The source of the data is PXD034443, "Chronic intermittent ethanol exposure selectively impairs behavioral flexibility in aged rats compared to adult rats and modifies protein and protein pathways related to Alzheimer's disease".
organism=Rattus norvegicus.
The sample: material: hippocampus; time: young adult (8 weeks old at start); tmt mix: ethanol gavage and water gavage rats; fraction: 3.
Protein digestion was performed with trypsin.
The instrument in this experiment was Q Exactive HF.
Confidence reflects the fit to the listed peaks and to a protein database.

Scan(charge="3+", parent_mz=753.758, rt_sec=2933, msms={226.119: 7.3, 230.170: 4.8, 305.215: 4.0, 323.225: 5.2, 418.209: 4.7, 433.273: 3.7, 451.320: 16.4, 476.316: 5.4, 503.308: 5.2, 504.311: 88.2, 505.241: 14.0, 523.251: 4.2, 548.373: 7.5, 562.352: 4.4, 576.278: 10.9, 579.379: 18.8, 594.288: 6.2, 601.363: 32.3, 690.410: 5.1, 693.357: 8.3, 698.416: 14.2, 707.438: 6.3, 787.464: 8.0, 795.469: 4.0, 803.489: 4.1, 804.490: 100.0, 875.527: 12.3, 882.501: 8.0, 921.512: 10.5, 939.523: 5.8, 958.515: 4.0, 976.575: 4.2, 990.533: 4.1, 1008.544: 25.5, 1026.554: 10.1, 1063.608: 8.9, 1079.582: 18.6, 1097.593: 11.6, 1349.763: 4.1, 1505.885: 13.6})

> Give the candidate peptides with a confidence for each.
[+304.2071]-AGAPPPSGSAVSTAPQQK[+304.2071], 99%

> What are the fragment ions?
226.12 PQ internal
305.22 whole tag
433.27 b2
451.32 y1
476.32 a3
504.31 b3
523.25 PPPSGS internal
562.35 y2-NH3
579.38 y2
601.36 b4
690.41 y3-NH3
698.42 b5
707.44 y3
787.46 y4-NH3
795.47 b6
804.49 y4
875.53 y5
882.50 b7
921.51 b8-H2O
939.52 b8
976.58 y6
1008.54 b9-H2O
1026.55 b9
1063.61 y7
1079.58 b10-H2O
1097.59 b10

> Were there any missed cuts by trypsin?
None present.

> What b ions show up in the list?
b2, b3, b4, b5, b6, b7, b8, b9 and b10.

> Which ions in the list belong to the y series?
y1, y2, y3, y4, y5, y6 and y7.

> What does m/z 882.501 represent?
m/z 882.501: b7, the first 7 residues (AGAPPPS), charge 1+.